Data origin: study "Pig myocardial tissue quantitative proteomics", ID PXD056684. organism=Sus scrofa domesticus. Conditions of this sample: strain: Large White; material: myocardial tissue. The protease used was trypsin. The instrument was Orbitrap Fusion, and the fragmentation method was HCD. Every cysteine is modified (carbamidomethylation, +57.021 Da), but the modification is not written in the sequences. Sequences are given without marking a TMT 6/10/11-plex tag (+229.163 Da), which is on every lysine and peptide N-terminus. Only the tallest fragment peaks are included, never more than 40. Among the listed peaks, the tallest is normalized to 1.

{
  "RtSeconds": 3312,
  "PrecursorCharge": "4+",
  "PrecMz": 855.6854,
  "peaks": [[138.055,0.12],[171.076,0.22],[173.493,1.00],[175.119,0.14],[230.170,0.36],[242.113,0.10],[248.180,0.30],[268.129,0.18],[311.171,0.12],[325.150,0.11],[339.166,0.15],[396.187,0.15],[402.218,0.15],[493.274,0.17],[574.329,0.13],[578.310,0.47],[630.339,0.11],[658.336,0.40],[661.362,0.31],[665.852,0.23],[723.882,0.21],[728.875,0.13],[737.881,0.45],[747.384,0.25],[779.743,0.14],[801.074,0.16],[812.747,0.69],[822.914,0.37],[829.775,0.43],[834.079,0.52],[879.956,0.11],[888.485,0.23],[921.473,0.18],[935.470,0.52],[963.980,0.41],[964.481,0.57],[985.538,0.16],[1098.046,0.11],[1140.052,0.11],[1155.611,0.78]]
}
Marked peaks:
175.119: y1
574.329: y6
661.362: y7
888.485: y10
985.538: y11
493.274: y11++
1155.611: y13
578.310: y13++
747.384: y17++
921.473: y28+++
402.218: b2
658.336: b5
935.470: b15++
963.980: b16++
630.339: a5
242.113: P[Oxidation]GA internal
268.129: GPP[Oxidation] internal
325.150: GPP[Oxidation]G internal
339.166: PP[Oxidation]GA internal
396.187: P[Oxidation]QGP internal
230.170: cleaved tag
964.481: b16++ M+1
Proposed peptide: GDAGQP[Oxidation]GEKGSP[Oxidation]GP[Oxidation]QGPP[Oxidation]GAP[Oxidation]GPGGISGITGAR (0.35)